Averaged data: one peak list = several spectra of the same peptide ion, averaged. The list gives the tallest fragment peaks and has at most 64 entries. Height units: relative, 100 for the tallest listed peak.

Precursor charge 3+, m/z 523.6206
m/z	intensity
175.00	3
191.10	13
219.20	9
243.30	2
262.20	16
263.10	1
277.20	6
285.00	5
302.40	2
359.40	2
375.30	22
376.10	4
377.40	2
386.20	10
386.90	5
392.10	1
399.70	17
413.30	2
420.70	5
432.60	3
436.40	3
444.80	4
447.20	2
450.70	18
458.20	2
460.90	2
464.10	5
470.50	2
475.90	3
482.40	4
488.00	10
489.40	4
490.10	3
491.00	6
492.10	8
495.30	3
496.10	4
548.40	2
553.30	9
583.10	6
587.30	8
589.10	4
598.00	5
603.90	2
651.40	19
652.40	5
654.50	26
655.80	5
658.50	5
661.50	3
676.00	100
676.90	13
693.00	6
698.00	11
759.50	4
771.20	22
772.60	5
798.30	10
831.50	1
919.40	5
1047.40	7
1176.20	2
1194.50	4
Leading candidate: AFPLASLAFEFLSR - 0.99
PTMs: none | Monoisotopic mass: 1567.8399 Da | Cleavages seen: 7 of 13 | Source protein: Lysine-specific histone demethylase 1 (lsd1, Q9Y802) | Location: 221-234 | Species: Schizosaccharomyces pombe | Residues the ladder does not order: A1-F2, P3-S6, L7-A8, E10-F11
Peak identities:
y12 2+ 676.00
b12 2+ 654.50
y3 375.30
y5 651.40
b9-H2O 2+ 450.70
y6 2+ 399.70
y2 262.20
a2 191.10
b13 2+ 698.00
b8 2+ 386.20
y6 798.30
b2 219.20
b6 587.30
y5 isotope 652.40
b11 2+ 598.00
y3 isotope 376.10
b11 1194.50
y1 175.00

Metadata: Sample: Schizosaccharomyces pombe. Fragmentation used: CID. Fragment tolerance: 0.5 m/z.